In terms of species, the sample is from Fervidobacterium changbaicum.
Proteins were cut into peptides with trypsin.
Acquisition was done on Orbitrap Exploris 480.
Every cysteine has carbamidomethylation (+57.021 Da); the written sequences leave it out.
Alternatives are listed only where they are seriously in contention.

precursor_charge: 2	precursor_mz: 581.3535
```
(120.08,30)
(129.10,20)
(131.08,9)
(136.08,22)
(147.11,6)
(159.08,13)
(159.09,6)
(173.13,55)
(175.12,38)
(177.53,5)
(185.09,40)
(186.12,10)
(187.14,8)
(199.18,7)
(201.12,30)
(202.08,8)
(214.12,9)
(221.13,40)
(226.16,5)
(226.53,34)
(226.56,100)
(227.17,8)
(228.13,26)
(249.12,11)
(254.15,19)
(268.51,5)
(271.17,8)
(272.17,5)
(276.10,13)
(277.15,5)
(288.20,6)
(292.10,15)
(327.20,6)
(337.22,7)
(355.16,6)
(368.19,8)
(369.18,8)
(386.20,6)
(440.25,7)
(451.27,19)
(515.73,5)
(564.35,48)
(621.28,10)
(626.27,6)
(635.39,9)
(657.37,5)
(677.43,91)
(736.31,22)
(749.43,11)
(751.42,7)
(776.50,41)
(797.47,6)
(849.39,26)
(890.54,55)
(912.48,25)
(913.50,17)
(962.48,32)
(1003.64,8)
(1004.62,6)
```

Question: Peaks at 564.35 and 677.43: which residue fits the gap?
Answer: The residue matching the gap of 113.08 is leucine or isoleucine (L/I), residue mass 113.08.

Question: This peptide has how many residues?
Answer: 10 residues in total.

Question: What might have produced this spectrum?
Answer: GTLNVILYLR 99%

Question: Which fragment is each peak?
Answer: 131.08 (a2), 136.08 (imm Y), 159.08 (b2), 175.12 (y1), 254.15 (b3-H2O), 271.17 (y2-NH3), 288.20 (y2), 327.20 (internal-LNV), 368.19 (b4-H2O), 369.18 (b4-NH3), 386.20 (b4), 451.27 (y3), 564.35 (y4), 677.43 (y5), 776.50 (y6), 890.54 (y7), 1003.64 (y8)
Further peaks fit a co-eluting peptide: SIILDMWER (2+, m/z 581.80): 201.12 (b2), 621.28 (y4), 736.31 (y5), 849.39 (y6), 962.48 (y7)